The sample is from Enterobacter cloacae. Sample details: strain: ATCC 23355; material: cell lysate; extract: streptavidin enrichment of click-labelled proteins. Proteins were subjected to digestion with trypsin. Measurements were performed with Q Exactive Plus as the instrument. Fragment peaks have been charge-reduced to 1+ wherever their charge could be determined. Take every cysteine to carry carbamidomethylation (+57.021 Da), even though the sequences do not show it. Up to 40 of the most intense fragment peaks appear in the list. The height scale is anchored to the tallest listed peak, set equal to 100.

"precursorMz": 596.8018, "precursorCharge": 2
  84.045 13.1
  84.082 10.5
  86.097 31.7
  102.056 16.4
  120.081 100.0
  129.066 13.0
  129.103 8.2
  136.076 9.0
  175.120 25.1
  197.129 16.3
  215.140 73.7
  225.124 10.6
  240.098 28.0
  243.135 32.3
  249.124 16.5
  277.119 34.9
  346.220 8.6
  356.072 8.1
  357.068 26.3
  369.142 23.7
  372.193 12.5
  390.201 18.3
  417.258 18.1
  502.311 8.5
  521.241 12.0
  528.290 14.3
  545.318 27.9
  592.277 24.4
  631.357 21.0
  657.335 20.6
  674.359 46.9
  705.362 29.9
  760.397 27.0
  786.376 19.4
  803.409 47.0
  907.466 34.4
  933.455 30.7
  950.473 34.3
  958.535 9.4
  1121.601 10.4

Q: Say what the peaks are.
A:
  120.081 imm(F)
  215.140 a2
  803.409 y6
  674.359 y5
  277.119 internal FE
  950.473 y7
  243.135 b2
  86.097 imm(L/I)
  545.318 y4
  175.120 y1
  657.335 y5-NH3
  786.376 y6-NH3
  390.201 b3
  417.258 y3
  249.124 internal FE-CO
  102.056 a1
  528.290 y4-NH3
  84.045 imm(E-H2O)
  372.193 b3-H2O
  225.124 b2-H2O
  346.220 y2

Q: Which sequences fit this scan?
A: ELFEEQAK[Carbamyl]R (highly likely)

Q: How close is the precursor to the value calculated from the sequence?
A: Expected m/z 596.8015; deviation +0.5 ppm.

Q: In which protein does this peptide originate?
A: Trigger factor (tig, A0AB37VSJ5), residues 335 to 343.